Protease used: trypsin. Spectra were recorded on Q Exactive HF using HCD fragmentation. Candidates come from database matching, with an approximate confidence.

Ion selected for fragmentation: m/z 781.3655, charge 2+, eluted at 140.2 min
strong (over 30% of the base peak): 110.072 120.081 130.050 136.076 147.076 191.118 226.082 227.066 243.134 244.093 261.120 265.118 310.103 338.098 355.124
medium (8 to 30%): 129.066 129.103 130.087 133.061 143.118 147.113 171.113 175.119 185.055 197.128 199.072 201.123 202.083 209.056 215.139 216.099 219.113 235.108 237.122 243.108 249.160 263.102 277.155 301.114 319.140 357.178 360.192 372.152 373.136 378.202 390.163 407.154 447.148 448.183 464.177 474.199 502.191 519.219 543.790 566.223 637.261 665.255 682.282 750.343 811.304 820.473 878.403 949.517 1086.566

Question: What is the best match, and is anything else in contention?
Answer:
1) AFGNEYITYIENQ 99%

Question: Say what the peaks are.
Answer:
147.076 y1
261.120 y2
390.163 y3
219.113 b2
519.219 b5
682.282 b6
129.066 y1-H2O
130.050 y1-NH3
243.108 y2-H2O
244.093 y2-NH3
372.152 y3-H2O
373.136 y3-NH3
502.191 b5-NH3
665.255 b6-NH3
878.403 b8-H2O
191.118 a2
197.128 internal IT-H2O
215.139 internal IT
237.122 internal TY-CO
243.134 internal IE
249.160 internal YI-CO
265.118 internal TY
277.155 internal YI
301.114 internal GNE
319.140 internal FGN
357.178 internal IEN
360.192 internal YIT-H2O
378.202 internal YIT
407.154 internal NEY
448.183 internal FGNE
464.177 internal GNEY
120.081 F immonium
136.076 Y immonium

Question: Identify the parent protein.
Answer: UPF0375 protein C08F11.12 (C08F11.12, Q9U3R0, Caenorhabditis elegans), residues 105 to 117; number of other genes with the same peptide: 1.

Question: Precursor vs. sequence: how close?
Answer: The deviation from the calculated m/z of 781.3621 is +4.4 ppm.

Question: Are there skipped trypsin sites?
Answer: None.